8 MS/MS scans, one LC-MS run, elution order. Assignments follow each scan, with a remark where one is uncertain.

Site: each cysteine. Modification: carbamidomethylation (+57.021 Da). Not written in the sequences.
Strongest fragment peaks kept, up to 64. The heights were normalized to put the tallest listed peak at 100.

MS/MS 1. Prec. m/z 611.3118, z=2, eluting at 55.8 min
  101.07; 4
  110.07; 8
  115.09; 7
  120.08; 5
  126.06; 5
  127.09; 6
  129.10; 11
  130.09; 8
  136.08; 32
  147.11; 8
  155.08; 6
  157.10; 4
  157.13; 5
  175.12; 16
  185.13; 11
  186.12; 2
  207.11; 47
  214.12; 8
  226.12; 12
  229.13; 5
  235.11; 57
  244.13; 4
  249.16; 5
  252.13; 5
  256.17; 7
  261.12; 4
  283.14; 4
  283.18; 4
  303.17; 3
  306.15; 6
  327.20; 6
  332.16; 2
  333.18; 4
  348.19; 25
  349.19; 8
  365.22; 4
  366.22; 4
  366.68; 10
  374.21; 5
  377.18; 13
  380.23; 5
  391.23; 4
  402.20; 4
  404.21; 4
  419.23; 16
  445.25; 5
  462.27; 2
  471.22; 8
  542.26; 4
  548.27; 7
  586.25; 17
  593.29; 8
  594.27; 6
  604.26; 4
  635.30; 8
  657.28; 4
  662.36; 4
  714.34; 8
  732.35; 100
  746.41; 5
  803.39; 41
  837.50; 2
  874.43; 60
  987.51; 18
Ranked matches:
1. AYIAAPSGSAADK - 0.99
Intensity explained: 69%
Backbone bonds with an ion: 9 of 12
Interpreted peaks:
  101.07; 4 (?)
  110.07; 8 (?)
  115.09; 7 (?)
  120.08; 5 (?)
  126.06; 5 (?)
  127.09; 6 (?)
  129.10; 11 (y1-H2O)
  130.09; 8 (y1-NH3)
  136.08; 32 (imm. Y)
  147.11; 8 (y1)
  155.08; 6 (?)
  157.10; 4 (?)
  157.13; 5 (IA-CO internal)
  175.12; 16 (?)
  185.13; 11 (IA internal)
  186.12; 2 (?)
  207.11; 47 (a2)
  214.12; 8 (?)
  226.12; 12 (?)
  229.13; 5 (?)
  235.11; 57 (b2)
  244.13; 4 (y2-H2O)
  249.16; 5 (?)
  252.13; 5 (?)
  256.17; 7 (IAA internal)
  261.12; 4 (?)
  283.14; 4 (?)
  283.18; 4 (?)
  303.17; 3 (?)
  306.15; 6 (?)
  327.20; 6 (?)
  332.16; 2 (?)
  333.18; 4 (y3)
  348.19; 25 (b3)
  349.19; 8 (?)
  365.22; 4 (?)
  366.22; 4 (?)
  366.68; 10 (y8++)
  374.21; 5 (?)
  377.18; 13 (?)
  380.23; 5 (?)
  391.23; 4 (a4)
  402.20; 4 (y9++)
  404.21; 4 (y4)
  419.23; 16 (b4)
  445.25; 5 (?)
  462.27; 2 (?)
  471.22; 8 (PSGSAA internal)
  542.26; 4 (?)
  548.27; 7 (y6)
  586.25; 17 (?)
  593.29; 8 (?)
  594.27; 6 (?)
  604.26; 4 (?)
  635.30; 8 (y7)
  657.28; 4 (?)
  662.36; 4 (?)
  714.34; 8 (y8-H2O)
  732.35; 100 (y8)
  746.41; 5 (?)
  803.39; 41 (y9)
  837.50; 2 (?)
  874.43; 60 (y10)
  987.51; 18 (y11)

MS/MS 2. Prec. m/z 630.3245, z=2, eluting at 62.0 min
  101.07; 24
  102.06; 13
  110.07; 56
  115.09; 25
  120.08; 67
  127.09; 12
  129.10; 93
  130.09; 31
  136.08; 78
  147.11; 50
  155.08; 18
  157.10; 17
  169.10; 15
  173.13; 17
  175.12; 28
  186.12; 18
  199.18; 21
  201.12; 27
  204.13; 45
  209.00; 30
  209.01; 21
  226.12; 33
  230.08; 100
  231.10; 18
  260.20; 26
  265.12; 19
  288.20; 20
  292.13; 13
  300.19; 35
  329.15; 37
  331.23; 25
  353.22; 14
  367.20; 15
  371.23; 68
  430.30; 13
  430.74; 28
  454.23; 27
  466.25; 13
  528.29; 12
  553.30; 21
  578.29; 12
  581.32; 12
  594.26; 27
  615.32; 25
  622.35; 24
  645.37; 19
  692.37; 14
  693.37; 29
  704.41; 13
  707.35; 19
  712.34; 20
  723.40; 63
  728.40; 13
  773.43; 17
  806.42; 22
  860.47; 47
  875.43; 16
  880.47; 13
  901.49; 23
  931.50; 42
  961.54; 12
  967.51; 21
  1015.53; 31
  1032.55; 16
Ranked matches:
1. N(+0.98)NVAHGIVSYGK - 0.60
2. NN(+0.98)VAHGIVSYGK - 0.35
The peaks do not settle the modification site.
Interpreted peaks (first sequence):
  101.07; 24 (?)
  102.06; 13 (?)
  110.07; 56 (imm. H)
  115.09; 25 (?)
  120.08; 67 (?)
  127.09; 12 (?)
  129.10; 93 (y1-H2O)
  130.09; 31 (y1-NH3)
  136.08; 78 (imm. Y)
  147.11; 50 (y1)
  155.08; 18 (?)
  157.10; 17 (?)
  169.10; 15 (?)
  173.13; 17 (?)
  175.12; 28 (?)
  186.12; 18 (y2-H2O)
  199.18; 21 (?)
  201.12; 27 (?)
  204.13; 45 (y2)
  209.00; 30 (?)
  209.01; 21 (?)
  226.12; 33 (?)
  230.08; 100 (b2)
  231.10; 18 (?)
  260.20; 26 (?)
  265.12; 19 (?)
  288.20; 20 (?)
  292.13; 13 (?)
  300.19; 35 (IVS internal)
  329.15; 37 (b3)
  331.23; 25 (?)
  353.22; 14 (?)
  367.20; 15 (y3)
  371.23; 68 (?)
  430.30; 13 (?)
  430.74; 28 (y8++)
  454.23; 27 (y4)
  466.25; 13 (y9++)
  528.29; 12 (?)
  553.30; 21 (y5)
  578.29; 12 (?)
  581.32; 12 (?)
  594.26; 27 (b6)
  615.32; 25 (?)
  622.35; 24 (?)
  645.37; 19 (?)
  692.37; 14 (?)
  693.37; 29 (?)
  704.41; 13 (?)
  707.35; 19 (b7)
  712.34; 20 (?)
  723.40; 63 (y7)
  728.40; 13 (?)
  773.43; 17 (?)
  806.42; 22 (b8)
  860.47; 47 (y8)
  875.43; 16 (b9-H2O)
  880.47; 13 (?)
  901.49; 23 (?)
  931.50; 42 (y9)
  961.54; 12 (?)
  967.51; 21 (?)
  1015.53; 31 (?)
  1032.55; 16 (?)

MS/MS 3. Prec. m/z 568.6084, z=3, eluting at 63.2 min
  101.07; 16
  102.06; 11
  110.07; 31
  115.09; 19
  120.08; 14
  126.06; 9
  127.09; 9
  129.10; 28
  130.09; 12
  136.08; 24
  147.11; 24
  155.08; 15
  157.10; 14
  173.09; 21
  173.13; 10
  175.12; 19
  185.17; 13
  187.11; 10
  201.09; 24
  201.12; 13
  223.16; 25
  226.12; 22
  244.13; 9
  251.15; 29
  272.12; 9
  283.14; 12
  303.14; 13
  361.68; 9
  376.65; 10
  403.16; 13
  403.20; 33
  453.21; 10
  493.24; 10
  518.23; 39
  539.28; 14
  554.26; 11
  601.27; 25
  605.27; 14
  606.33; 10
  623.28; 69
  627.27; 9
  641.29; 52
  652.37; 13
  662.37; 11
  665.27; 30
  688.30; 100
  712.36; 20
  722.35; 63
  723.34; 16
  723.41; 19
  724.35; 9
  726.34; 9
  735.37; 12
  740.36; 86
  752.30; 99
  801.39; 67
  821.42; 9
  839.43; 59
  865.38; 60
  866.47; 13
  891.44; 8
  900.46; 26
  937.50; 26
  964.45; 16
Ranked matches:
1. HISDTSVVLSM(+15.99)DNNR - 0.99
Intensity explained: 66%
Backbone bonds with an ion: 11 of 14
Interpreted peaks:
  101.07; 16 (?)
  102.06; 11 (?)
  110.07; 31 (imm. H)
  115.09; 19 (?)
  120.08; 14 (?)
  126.06; 9 (?)
  127.09; 9 (?)
  129.10; 28 (?)
  130.09; 12 (?)
  136.08; 24 (?)
  147.11; 24 (?)
  155.08; 15 (?)
  157.10; 14 (?)
  173.09; 21 (?)
  173.13; 10 (IS-CO internal)
  175.12; 19 (y1)
  185.17; 13 (?)
  187.11; 10 (SV internal)
  201.09; 24 (?)
  201.12; 13 (IS internal)
  223.16; 25 (a2)
  226.12; 22 (?)
  244.13; 9 (?)
  251.15; 29 (b2)
  272.12; 9 (?)
  283.14; 12 (?)
  303.14; 13 (?)
  361.68; 9 (b7-H2O++)
  376.65; 10 (y6++)
  403.16; 13 (?)
  403.20; 33 (y3)
  453.21; 10 (b4)
  493.24; 10 (?)
  518.23; 39 (y4)
  539.28; 14 (?)
  554.26; 11 (b5)
  601.27; 25 (y5-CH4SO)
  605.27; 14 (?)
  606.33; 10 (?)
  623.28; 69 (b6-H2O)
  627.27; 9 (?)
  641.29; 52 (b6)
  652.37; 13 (?)
  662.37; 11 (?)
  665.27; 30 (y5)
  688.30; 100 (y6-CH4SO)
  712.36; 20 (a7)
  722.35; 63 (b7-H2O)
  723.34; 16 (?)
  723.41; 19 (?)
  724.35; 9 (?)
  726.34; 9 (?)
  735.37; 12 (?)
  740.36; 86 (b7)
  752.30; 99 (y6)
  801.39; 67 (y7-CH4SO)
  821.42; 9 (b8-H2O)
  839.43; 59 (b8)
  865.38; 60 (y7)
  866.47; 13 (?)
  891.44; 8 (?)
  900.46; 26 (y8-CH4SO)
  937.50; 26 (?)
  964.45; 16 (y8)

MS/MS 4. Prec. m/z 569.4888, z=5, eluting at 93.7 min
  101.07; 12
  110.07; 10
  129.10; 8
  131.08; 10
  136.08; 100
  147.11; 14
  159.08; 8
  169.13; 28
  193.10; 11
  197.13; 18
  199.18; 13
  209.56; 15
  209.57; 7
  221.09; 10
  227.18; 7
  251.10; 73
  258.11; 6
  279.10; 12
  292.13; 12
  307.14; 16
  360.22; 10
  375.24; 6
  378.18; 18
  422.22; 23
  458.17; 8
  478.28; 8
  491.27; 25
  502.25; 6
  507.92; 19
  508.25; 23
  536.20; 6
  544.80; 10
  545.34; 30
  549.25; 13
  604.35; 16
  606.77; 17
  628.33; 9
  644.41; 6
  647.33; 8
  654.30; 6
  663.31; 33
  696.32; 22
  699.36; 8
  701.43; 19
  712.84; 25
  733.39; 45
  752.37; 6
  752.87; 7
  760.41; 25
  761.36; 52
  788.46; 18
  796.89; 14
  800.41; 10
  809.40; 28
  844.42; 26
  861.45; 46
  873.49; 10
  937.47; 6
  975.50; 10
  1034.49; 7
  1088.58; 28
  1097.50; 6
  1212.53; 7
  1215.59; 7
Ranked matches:
1. ILNHPGQISAGYAPVLDCHTAHIACK - 0.99
Intensity explained: 59%
Backbone bonds with an ion: 19 of 25
Interpreted peaks:
  101.07; 12 (imm. Q)
  110.07; 10 (imm. H)
  129.10; 8 (y1-H2O)
  131.08; 10 (SA-CO internal)
  136.08; 100 (imm. Y)
  147.11; 14 (y1)
  159.08; 8 (SA internal)
  169.13; 28 (PV-CO internal)
  193.10; 11 (GY-CO internal)
  197.13; 18 (PV internal)
  199.18; 13 (a2)
  209.56; 15 (?)
  209.57; 7 (?)
  221.09; 10 (GY internal)
  227.18; 7 (b2)
  251.10; 73 (?)
  258.11; 6 (?)
  279.10; 12 (?)
  292.13; 12 (AGY internal)
  307.14; 16 (y2)
  360.22; 10 (?)
  375.24; 6 (?)
  378.18; 18 (y3)
  422.22; 23 (?)
  458.17; 8 (?)
  478.28; 8 (b4)
  491.27; 25 (y4)
  502.25; 6 (?)
  507.92; 19 (y13+++)
  508.25; 23 (y13+++ 13C)
  536.20; 6 (?)
  544.80; 10 (b11++)
  545.34; 30 (?)
  549.25; 13 (y9++)
  604.35; 16 (?)
  606.77; 17 (y10++)
  628.33; 9 (y5)
  644.41; 6 (?)
  647.33; 8 (?)
  654.30; 6 (y11-H2O++)
  663.31; 33 (y11++)
  696.32; 22 (?)
  699.36; 8 (y6)
  701.43; 19 (?)
  712.84; 25 (y12++)
  733.39; 45 (?)
  752.37; 6 (y13-H2O++)
  752.87; 7 (y13-H2O++ 13C)
  760.41; 25 (b7)
  761.36; 52 (y13++)
  788.46; 18 (?)
  796.89; 14 (y14++)
  800.41; 10 (y7)
  809.40; 28 (?)
  844.42; 26 (?)
  861.45; 46 (?)
  873.49; 10 (b8)
  937.47; 6 (y8)
  975.50; 10 (?)
  1034.49; 7 (?)
  1088.58; 28 (b11)
  1097.50; 6 (y9)
  1212.53; 7 (y10)
  1215.59; 7 (?)

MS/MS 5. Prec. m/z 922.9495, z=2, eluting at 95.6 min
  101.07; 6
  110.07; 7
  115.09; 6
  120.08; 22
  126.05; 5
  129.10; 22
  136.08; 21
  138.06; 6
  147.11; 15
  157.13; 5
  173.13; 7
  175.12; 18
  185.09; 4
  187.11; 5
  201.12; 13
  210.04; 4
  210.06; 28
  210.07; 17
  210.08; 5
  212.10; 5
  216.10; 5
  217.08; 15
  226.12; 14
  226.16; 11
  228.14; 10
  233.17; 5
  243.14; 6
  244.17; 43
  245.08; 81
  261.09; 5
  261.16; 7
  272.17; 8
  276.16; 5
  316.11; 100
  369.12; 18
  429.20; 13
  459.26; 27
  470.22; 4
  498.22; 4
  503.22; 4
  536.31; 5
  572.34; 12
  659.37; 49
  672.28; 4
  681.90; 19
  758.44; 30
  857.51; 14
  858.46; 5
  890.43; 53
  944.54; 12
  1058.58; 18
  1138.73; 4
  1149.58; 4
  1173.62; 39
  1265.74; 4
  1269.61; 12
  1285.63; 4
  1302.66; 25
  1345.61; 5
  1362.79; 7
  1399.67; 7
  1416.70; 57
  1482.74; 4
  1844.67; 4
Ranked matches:
1. DEAINEDNSVVSLSQPK - 0.99
Intensity explained: 66%
Backbone bonds with an ion: 14 of 16
Interpreted peaks:
  101.07; 6 (imm. Q)
  110.07; 7 (?)
  115.09; 6 (?)
  120.08; 22 (?)
  126.05; 5 (?)
  129.10; 22 (y1-H2O)
  136.08; 21 (?)
  138.06; 6 (?)
  147.11; 15 (y1)
  157.13; 5 (?)
  173.13; 7 (SL-CO internal)
  175.12; 18 (?)
  185.09; 4 (?)
  187.11; 5 (SV internal)
  201.12; 13 (SL internal)
  210.04; 4 (?)
  210.06; 28 (?)
  210.07; 17 (?)
  210.08; 5 (?)
  212.10; 5 (?)
  216.10; 5 (SQ internal)
  217.08; 15 (a2)
  226.12; 14 (QP internal)
  226.16; 11 (y2-H2O)
  228.14; 10 (IN internal)
  233.17; 5 (?)
  243.14; 6 (?)
  244.17; 43 (y2)
  245.08; 81 (b2)
  261.09; 5 (?)
  261.16; 7 (?)
  272.17; 8 (?)
  276.16; 5 (?)
  316.11; 100 (b3)
  369.12; 18 (?)
  429.20; 13 (b4)
  459.26; 27 (y4)
  470.22; 4 (?)
  498.22; 4 (?)
  503.22; 4 (?)
  536.31; 5 (?)
  572.34; 12 (y5)
  659.37; 49 (y6)
  672.28; 4 (b6)
  681.90; 19 (?)
  758.44; 30 (y7)
  857.51; 14 (y8)
  858.46; 5 (?)
  890.43; 53 (?)
  944.54; 12 (y9)
  1058.58; 18 (y10)
  1138.73; 4 (?)
  1149.58; 4 (?)
  1173.62; 39 (y11)
  1265.74; 4 (?)
  1269.61; 12 (?)
  1285.63; 4 (y12-NH3)
  1302.66; 25 (y12)
  1345.61; 5 (?)
  1362.79; 7 (?)
  1399.67; 7 (y13-NH3)
  1416.70; 57 (y13)
  1482.74; 4 (?)
  1844.67; 4 (?)

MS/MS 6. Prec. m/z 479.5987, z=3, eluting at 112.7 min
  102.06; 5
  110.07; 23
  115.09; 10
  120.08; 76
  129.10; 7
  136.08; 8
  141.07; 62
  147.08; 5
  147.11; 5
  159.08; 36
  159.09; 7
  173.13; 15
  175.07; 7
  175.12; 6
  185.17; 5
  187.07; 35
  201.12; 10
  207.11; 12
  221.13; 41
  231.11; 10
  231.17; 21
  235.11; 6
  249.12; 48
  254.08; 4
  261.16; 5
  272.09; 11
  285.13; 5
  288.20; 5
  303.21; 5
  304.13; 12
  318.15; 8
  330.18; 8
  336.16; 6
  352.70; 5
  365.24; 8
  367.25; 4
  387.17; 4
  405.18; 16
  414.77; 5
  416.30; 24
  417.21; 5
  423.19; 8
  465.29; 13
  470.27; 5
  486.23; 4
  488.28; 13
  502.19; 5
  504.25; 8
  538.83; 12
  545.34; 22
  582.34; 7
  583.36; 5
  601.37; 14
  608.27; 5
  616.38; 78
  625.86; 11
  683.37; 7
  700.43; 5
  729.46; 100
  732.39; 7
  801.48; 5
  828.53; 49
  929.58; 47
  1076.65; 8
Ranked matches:
1. ADSSFTVLAELRK - 0.99
Intensity explained: 71%
Backbone bonds with an ion: 12 of 12
Interpreted peaks:
  102.06; 5 (imm. E)
  110.07; 23 (?)
  115.09; 10 (?)
  120.08; 76 (imm. F)
  129.10; 7 (y1-H2O)
  136.08; 8 (?)
  141.07; 62 (?)
  147.08; 5 (SS-CO internal)
  147.11; 5 (y1)
  159.08; 36 (a2)
  159.09; 7 (?)
  173.13; 15 (TV-CO internal)
  175.07; 7 (SS internal)
  175.12; 6 (?)
  185.17; 5 (?)
  187.07; 35 (b2)
  201.12; 10 (TV internal)
  207.11; 12 (SF-CO internal)
  221.13; 41 (FT-CO internal)
  231.11; 10 (FT-H2O internal)
  231.17; 21 (?)
  235.11; 6 (SF internal)
  249.12; 48 (FT internal)
  254.08; 4 (?)
  261.16; 5 (?)
  272.09; 11 (?)
  285.13; 5 (?)
  288.20; 5 (?)
  303.21; 5 (y2)
  304.13; 12 (?)
  318.15; 8 (SFT-H2O internal)
  330.18; 8 (?)
  336.16; 6 (SFT internal)
  352.70; 5 (?)
  365.24; 8 (y6++)
  367.25; 4 (?)
  387.17; 4 (?)
  405.18; 16 (?)
  414.77; 5 (y7++)
  416.30; 24 (y3)
  417.21; 5 (?)
  423.19; 8 (SSFT internal)
  465.29; 13 (y8++)
  470.27; 5 (AELR internal)
  486.23; 4 (?)
  488.28; 13 (?)
  502.19; 5 (?)
  504.25; 8 (?)
  538.83; 12 (y9++)
  545.34; 22 (y4)
  582.34; 7 (y10++)
  583.36; 5 (?)
  601.37; 14 (?)
  608.27; 5 (?)
  616.38; 78 (y5)
  625.86; 11 (y11++)
  683.37; 7 (y12++)
  700.43; 5 (?)
  729.46; 100 (y6)
  732.39; 7 (?)
  801.48; 5 (?)
  828.53; 49 (y7)
  929.58; 47 (y8)
  1076.65; 8 (y9)

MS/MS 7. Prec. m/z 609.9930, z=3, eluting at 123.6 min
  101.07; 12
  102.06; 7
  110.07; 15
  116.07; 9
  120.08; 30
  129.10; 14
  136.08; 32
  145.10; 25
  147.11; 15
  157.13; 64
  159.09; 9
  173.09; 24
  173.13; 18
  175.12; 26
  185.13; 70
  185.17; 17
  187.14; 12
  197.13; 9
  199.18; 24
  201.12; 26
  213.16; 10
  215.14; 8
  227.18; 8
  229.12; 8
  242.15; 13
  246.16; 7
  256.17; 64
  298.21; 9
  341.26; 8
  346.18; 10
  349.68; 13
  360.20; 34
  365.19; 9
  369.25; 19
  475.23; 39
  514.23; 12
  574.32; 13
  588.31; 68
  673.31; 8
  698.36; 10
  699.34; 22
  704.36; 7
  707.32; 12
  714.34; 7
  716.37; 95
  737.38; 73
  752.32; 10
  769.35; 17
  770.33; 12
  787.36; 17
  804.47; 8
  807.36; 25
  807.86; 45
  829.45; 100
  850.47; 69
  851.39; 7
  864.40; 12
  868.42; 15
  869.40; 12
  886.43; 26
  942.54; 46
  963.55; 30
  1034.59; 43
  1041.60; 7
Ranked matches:
1. TATVDNANVLLQIDNAR - 0.99
Intensity explained: 49%
Backbone bonds with an ion: 11 of 16
Interpreted peaks:
  101.07; 12 (imm. Q)
  102.06; 7 (?)
  110.07; 15 (?)
  116.07; 9 (?)
  120.08; 30 (?)
  129.10; 14 (?)
  136.08; 32 (?)
  145.10; 25 (a2)
  147.11; 15 (?)
  157.13; 64 (?)
  159.09; 9 (?)
  173.09; 24 (b2)
  173.13; 18 (TV-CO internal)
  175.12; 26 (y1)
  185.13; 70 (?)
  185.17; 17 (VL-CO internal)
  187.14; 12 (?)
  197.13; 9 (?)
  199.18; 24 (LL-CO internal)
  201.12; 26 (TV internal)
  213.16; 10 (VL internal)
  215.14; 8 (?)
  227.18; 8 (LL internal)
  229.12; 8 (ID internal)
  242.15; 13 (LQ internal)
  246.16; 7 (y2)
  256.17; 64 (?)
  298.21; 9 (?)
  341.26; 8 (?)
  346.18; 10 (?)
  349.68; 13 (y6-H2O++)
  360.20; 34 (y3)
  365.19; 9 (?)
  369.25; 19 (?)
  475.23; 39 (y4)
  514.23; 12 (?)
  574.32; 13 (?)
  588.31; 68 (y5)
  673.31; 8 (b7)
  698.36; 10 (y6-H2O)
  699.34; 22 (y6-NH3)
  704.36; 7 (?)
  707.32; 12 (?)
  714.34; 7 (?)
  716.37; 95 (y6)
  737.38; 73 (?)
  752.32; 10 (?)
  769.35; 17 (b8-H2O)
  770.33; 12 (b8-NH3)
  787.36; 17 (b8)
  804.47; 8 (?)
  807.36; 25 (?)
  807.86; 45 (?)
  829.45; 100 (y7)
  850.47; 69 (?)
  851.39; 7 (?)
  864.40; 12 (?)
  868.42; 15 (b9-H2O)
  869.40; 12 (b9-NH3)
  886.43; 26 (b9)
  942.54; 46 (y8)
  963.55; 30 (?)
  1034.59; 43 (?)
  1041.60; 7 (y9)

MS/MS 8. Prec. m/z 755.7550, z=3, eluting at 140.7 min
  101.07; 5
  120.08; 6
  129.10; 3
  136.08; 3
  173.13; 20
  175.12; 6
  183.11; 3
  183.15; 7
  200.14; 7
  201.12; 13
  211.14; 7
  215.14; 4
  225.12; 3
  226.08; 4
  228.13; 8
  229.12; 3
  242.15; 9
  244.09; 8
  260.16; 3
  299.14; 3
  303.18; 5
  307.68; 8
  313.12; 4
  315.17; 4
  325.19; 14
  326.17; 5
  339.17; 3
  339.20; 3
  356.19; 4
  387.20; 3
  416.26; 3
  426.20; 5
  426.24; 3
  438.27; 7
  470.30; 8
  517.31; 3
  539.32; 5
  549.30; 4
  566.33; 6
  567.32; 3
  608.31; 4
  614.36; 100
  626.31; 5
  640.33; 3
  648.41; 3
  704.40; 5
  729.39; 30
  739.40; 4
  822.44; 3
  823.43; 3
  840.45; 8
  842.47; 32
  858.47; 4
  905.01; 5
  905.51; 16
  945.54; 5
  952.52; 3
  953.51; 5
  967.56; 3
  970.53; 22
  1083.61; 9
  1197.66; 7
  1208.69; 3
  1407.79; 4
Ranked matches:
1. TVNQ(+0.98)SLLTPLNLQIDPTIQR - 0.90
2. TVN(+0.98)QSLLTPLNLQIDPTIQR - 0.10
The peaks do not settle the modification site.
Intensity explained: 79%
Backbone bonds with an ion: 13 of 19
Interpreted peaks (first sequence):
  101.07; 5 (imm. Q)
  120.08; 6 (?)
  129.10; 3 (?)
  136.08; 3 (?)
  173.13; 20 (a2)
  175.12; 6 (y1)
  183.11; 3 (b2-H2O)
  183.15; 7 (PL-CO internal)
  200.14; 7 (LN-CO internal)
  201.12; 13 (b2)
  211.14; 7 (PL internal)
  215.14; 4 (LT internal)
  225.12; 3 (?)
  226.08; 4 (?)
  228.13; 8 (LN internal)
  229.12; 3 (ID internal)
  242.15; 9 (LQ internal)
  244.09; 8 (NQ(+0.98) internal)
  260.16; 3 (?)
  299.14; 3 (?)
  303.18; 5 (y2)
  307.68; 8 (y5++)
  313.12; 4 (?)
  315.17; 4 (b3)
  325.19; 14 (PLN internal)
  326.17; 5 (IDP internal)
  339.17; 3 (?)
  339.20; 3 (?)
  356.19; 4 (y6-H2O++)
  387.20; 3 (?)
  416.26; 3 (y3)
  426.20; 5 (b4-H2O)
  426.24; 3 (TPLN internal)
  438.27; 7 (PLNL internal)
  470.30; 8 (?)
  517.31; 3 (y4)
  539.32; 5 (?)
  549.30; 4 (?)
  566.33; 6 (PLNLQ internal)
  567.32; 3 (?)
  608.31; 4 (?)
  614.36; 100 (y5)
  626.31; 5 (b6-H2O)
  640.33; 3 (?)
  648.41; 3 (?)
  704.40; 5 (y12++)
  729.39; 30 (y6)
  739.40; 4 (b7-H2O)
  822.44; 3 (?)
  823.43; 3 (?)
  840.45; 8 (b8-H2O)
  842.47; 32 (y7)
  858.47; 4 (?)
  905.01; 5 (?)
  905.51; 16 (?)
  945.54; 5 (?)
  952.52; 3 (y8-H2O)
  953.51; 5 (y8-NH3)
  967.56; 3 (?)
  970.53; 22 (y8)
  1083.61; 9 (y9)
  1197.66; 7 (y10)
  1208.69; 3 (?)
  1407.79; 4 (y12)

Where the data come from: The sample is from Homo sapiens. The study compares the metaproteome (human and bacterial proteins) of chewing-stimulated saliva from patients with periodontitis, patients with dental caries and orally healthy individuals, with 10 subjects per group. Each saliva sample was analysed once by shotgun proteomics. Sample conditions: material: stimulated saliva; extract: LysC and trypsin digest; method: nano-LC C18 reversed phase, Q Exactive HF, top12 DDA HCD. Fragmentation was carried out by HCD.